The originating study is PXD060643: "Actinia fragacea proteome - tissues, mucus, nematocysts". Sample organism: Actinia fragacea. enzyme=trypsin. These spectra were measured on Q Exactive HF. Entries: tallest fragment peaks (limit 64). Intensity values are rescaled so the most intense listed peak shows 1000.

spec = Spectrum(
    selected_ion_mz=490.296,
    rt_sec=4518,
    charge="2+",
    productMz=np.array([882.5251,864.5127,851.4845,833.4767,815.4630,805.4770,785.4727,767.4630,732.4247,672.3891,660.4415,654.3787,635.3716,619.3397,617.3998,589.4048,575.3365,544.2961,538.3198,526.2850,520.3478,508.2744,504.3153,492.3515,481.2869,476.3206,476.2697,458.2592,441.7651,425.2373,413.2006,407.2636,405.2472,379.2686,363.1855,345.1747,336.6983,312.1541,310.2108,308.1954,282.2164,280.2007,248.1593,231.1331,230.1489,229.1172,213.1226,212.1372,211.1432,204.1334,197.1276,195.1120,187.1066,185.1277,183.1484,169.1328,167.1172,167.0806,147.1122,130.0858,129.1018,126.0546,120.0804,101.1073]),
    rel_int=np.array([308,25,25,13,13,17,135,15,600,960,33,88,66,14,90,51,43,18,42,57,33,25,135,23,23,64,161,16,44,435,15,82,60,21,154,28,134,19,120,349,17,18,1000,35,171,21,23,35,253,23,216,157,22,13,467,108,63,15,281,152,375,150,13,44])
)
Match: PPLPVIDTK - near certain, 99%
Modifications: none | Chemical formula: C46H78N10O13 | Theoretical neutral mass: 978.5750 Da | Explained intensity: 93% | Backbone bonds with an ion: 8 of 8 | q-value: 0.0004 | Peptide ends: one end was not made by the enzyme
Annotation: y1 at 147.1122 | y2 at 248.1593 | y3 at 363.1855 | y4 at 476.2697 | y5 at 575.3365 | y6 at 672.3891 | y6^2+ at 336.6983 | y7 at 785.4727 | y8 at 882.5251 | y8^2+ at 441.7651 | b2 at 195.1120 | b3 at 308.1954 | b4 at 405.2472 | b5 at 504.3153 | b6 at 617.3998 | b7 at 732.4247 | b8 at 833.4767 | y1-H2O at 129.1018 | y1-NH3 at 130.0858 | y2-H2O at 230.1489 | y2-NH3 at 231.1331 | y3-H2O at 345.1747 | y4-H2O at 458.2592 | y6-H2O at 654.3787 | y7-H2O at 767.4630 | y8-H2O at 864.5127 | b8-H2O at 815.4630 | a2 at 167.1172 | a3 at 280.2007 | a5 at 476.3206 | a6 at 589.4048 | a8 at 805.4770 | parent-H2O^2+ at 481.2869 | int. PV-CO at 169.1328 | int. PL-CO at 183.1484 | int. PV at 197.1276 | int. PL at 211.1432 | int. ID at 229.1172 | int. LPV at 310.2108 | int. PLPV at 407.2636 | int. PVID at 425.2373 | int. PLPVI at 520.3478 | int. PVIDT at 526.2850 | int. PLPVID at 635.3716 | imm. K at 101.1073